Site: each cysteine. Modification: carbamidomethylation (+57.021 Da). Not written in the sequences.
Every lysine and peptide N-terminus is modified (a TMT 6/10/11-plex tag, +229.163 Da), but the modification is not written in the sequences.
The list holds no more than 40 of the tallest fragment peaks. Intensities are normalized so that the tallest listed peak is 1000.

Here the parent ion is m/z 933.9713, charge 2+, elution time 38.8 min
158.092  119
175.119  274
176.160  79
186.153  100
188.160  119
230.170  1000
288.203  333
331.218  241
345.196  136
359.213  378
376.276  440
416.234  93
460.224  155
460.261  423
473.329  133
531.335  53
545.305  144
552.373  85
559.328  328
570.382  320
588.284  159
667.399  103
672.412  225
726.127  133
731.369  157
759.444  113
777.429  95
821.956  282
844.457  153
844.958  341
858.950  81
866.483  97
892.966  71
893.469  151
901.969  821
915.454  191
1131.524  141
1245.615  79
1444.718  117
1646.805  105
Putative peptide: ETVLSEGTM(+15.99)EQELR
Posterior probability: 99%
PTMs: oxidation on M9; Theoretical neutral mass: 1865.9243 Da; Precursor error: +2.0 ppm; Explained intensity: 57%; Precursor neutral mass: 1865.928 Da; Residues whose order the peaks leave open: E6-E10, Q11-E12
Fragment annotation: y1+ +R = 175.12, y2+ +L = 288.20, y4+ +QE = 545.31, b1+ +E = 359.21, b2+ +T = 460.26, b3+ +V = 559.33, b4+ +L = 672.41, b5+ +S = 759.44, y1-NH3+ = 158.09, y8-CH4SO+ = 915.45, y10-CH4SO+ = 1131.52, y13-CH4SO+ = 1444.72, a1+ = 331.22, a3+ = 531.34, parent-CH4SO++ = 901.97, cleaved tag = 230.17

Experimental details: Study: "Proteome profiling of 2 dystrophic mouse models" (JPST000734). Sample origin: Mus musculus. Conditions of this sample: strain: C57BL/6 background; material: tibialis anterior muscle; health: mixed: healthy and Duchenne muscular dystrophy models; time: 16 weeks of age; multiplexed genotypes: wild type, mdx, mdx52 (3 mice each); fraction: IEF fraction 20. Digestion: trypsin. For these measurements the instrument was Q Exactive and fragmentation was done by HCD.